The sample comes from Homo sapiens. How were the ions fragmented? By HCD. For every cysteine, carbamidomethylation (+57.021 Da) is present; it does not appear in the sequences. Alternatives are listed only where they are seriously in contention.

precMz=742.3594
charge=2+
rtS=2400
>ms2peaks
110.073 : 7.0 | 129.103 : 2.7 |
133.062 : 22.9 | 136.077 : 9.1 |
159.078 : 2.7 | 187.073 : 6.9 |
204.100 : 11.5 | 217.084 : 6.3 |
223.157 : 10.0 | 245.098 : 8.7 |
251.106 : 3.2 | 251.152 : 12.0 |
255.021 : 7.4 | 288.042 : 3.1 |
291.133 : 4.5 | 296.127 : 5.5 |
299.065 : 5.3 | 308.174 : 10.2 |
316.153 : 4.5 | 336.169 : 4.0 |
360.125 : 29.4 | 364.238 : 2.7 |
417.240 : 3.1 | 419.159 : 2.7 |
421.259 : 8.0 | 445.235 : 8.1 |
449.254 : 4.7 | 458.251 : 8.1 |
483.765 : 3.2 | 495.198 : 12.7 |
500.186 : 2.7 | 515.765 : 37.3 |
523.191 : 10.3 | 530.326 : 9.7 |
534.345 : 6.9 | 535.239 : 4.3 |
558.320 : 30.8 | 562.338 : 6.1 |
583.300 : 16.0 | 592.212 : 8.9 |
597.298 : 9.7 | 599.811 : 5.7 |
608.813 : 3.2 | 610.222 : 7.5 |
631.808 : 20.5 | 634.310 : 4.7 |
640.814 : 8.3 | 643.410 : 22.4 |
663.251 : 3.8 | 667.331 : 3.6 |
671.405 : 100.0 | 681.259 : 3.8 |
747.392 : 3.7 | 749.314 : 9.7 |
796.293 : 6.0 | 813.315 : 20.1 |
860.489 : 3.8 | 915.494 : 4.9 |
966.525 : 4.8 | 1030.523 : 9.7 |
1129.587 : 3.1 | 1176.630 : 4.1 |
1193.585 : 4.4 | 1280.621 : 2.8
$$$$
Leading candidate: HIGHLLPM[Oxidation]DYSAN 99%
Mods: oxidation on M8; Chemical formula: C65H98N18O20S; Monoisotopic mass: 1482.6925 Da; Bond coverage: 10 of 12; Source protein: N-acetyl-D-glucosamine kinase (NAGK, Q9UJ70); Organism: Homo sapiens; Precursor neutral mass: 1482.704 Da; Residues the ladder does not order: H1-I2, P7-M8
Annotation: H immonium (110.073); y1+ (133.062); Y immonium (136.077); SA internal (159.078); y2-NH3+ (187.073); y2+ (204.100); a2+ (223.157); PM[Oxidation] internal (245.098); YS internal (251.106); b2+ (251.152); y3+ (291.133); b3+ (308.174); PM[Oxidation]D internal (360.125); HLL internal (364.238); a4+ (417.240); IGHL internal (421.259); b4+ (445.235); b8++ (458.251); b9++ (515.765); PM[Oxidation]DY internal (523.191); a5+ (530.326); b5+ (558.320); b10++ (597.298); PM[Oxidation]DYS internal (610.222); b11-H2O++ (631.808); b11++ (640.814); a6+ (643.410); b12-H2O++ (667.331); b6+ (671.405); PM[Oxidation]DYSA internal (681.259); y7-CH4SO+ (749.314); y7-NH3+ (796.293); y7+ (813.315); b8+ (915.494); b9-CH4SO+ (966.525); b9+ (1030.523); b10-CH4SO+ (1129.587); b10+ (1193.585); b11+ (1280.621)